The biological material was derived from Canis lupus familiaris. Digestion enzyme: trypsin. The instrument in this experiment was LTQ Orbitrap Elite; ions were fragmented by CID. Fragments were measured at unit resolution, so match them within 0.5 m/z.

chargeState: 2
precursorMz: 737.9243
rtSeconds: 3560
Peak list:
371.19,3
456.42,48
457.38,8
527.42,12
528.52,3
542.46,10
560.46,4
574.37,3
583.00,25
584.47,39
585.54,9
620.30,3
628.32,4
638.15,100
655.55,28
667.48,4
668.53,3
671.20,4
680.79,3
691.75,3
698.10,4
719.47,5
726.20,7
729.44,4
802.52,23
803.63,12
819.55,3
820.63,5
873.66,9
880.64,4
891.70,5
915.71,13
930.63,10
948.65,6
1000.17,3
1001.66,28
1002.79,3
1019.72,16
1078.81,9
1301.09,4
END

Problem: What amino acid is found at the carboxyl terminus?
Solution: Arginine [R].

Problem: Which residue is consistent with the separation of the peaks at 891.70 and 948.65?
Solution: Observed 56.95, residue mass 57.02, matched to glycine (G).

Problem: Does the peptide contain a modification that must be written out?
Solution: No modifications to list.

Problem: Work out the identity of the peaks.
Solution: y12++ (638.15); y4 (456.42); y6 (584.47); b10-H2O (1001.66); y7 or b6-H2O (655.55); y8 (802.52); b10 (1019.72); y9 (915.71); y8 13C (803.63); y5 (527.42); b5-H2O (542.46); b9-H2O (930.63); y10 (1078.81); y6 13C (585.54); b8-H2O (873.66); y4 13C (457.38); b9 (948.65); b8 (891.70); b7 (820.63); b5 (560.46); y5 13C (528.52); b10-H2O 13C (1002.79)

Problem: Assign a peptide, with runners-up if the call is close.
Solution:
- SLPVYIFAGAPLAR (confidence 99%)

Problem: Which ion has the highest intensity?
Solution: Peak at m/z 638.15, assigned y12++: the last 12 residues (PVYIFAGAPLAR), charge 2+.

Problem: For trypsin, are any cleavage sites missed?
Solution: Count: 0.

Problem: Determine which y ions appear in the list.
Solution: y4, y5, y6, y8, y9, y10 and y12.